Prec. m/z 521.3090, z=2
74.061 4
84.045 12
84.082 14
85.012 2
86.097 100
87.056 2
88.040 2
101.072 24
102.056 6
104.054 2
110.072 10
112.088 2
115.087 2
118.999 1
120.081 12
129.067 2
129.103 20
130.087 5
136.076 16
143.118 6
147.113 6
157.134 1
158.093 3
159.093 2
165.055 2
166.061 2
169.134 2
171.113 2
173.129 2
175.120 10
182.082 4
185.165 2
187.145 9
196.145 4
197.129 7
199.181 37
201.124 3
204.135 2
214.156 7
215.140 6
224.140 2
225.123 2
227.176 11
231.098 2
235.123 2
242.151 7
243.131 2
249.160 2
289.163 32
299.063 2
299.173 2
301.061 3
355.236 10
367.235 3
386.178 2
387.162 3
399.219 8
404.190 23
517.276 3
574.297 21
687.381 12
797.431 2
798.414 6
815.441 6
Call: LIQIGIN(deam)GGR
ID confidence: 99%
Mods: deamidation on N7; Formula: C45H80N14O14; Monoisotopic mass: 1040.5978 Da; Precursor error: +5.4 ppm; Intensity explained: 65%; Bond coverage: 7 of 9; Order taken from the database: none
Matched peaks:
74.061 4 ?
84.045 12 imm. Q-NH3
84.082 14 ?
85.012 2 ?
86.097 100 imm. L/I
87.056 2 ?
88.040 2 ?
101.072 24 imm. Q
102.056 6 ?
104.054 2 ?
110.072 10 ?
112.088 2 imm. R-NH3
115.087 2 ?
118.999 1 ?
120.081 12 ?
129.067 2 ?
129.103 20 ?
130.087 5 ?
136.076 16 ?
143.118 6 int IG-CO
147.113 6 ?
157.134 1 ?
158.093 3 y1-NH3
159.093 2 ?
165.055 2 ?
166.061 2 ?
169.134 2 ?
171.113 2 int IG
173.129 2 ?
175.120 10 y1
182.082 4 ?
185.165 2 ?
187.145 9 ?
196.145 4 ?
197.129 7 ?
199.181 37 a2
201.124 3 ?
204.135 2 ?
214.156 7 int IQ-CO
215.140 6 ?
224.140 2 ?
225.123 2 ?
227.176 11 b2
231.098 2 ?
235.123 2 ?
242.151 7 int IQ
243.131 2 ?
249.160 2 ?
289.163 32 y3
299.063 2 ?
299.173 2 int QIG
301.061 3 ?
355.236 10 b3
367.235 3 ?
386.178 2 y4-H2O
387.162 3 y4-NH3
399.219 8 ?
404.190 23 y4
517.276 3 y5
574.297 21 y6
687.381 12 y7
797.431 2 ?
798.414 6 y8-NH3
815.441 6 y8

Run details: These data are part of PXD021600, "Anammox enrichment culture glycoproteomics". Organisms in this study: Candidatus Kuenenia stuttgartensis and Candidatus Brocadia sapporoensis. Bead-beating lysis, TCA precipitation, reduction/alkylation, trypsin digestion, HLB desalting, optional ZIC glycopeptide enrichment or in-gel digestion; nanoLC C18 on Q Exactive Plus, DDA top10 (MS2 17K or 140K resolution). The sample: material: enrichment culture biomass. Proteolysis was carried out with trypsin. Fragmentation technique: HCD.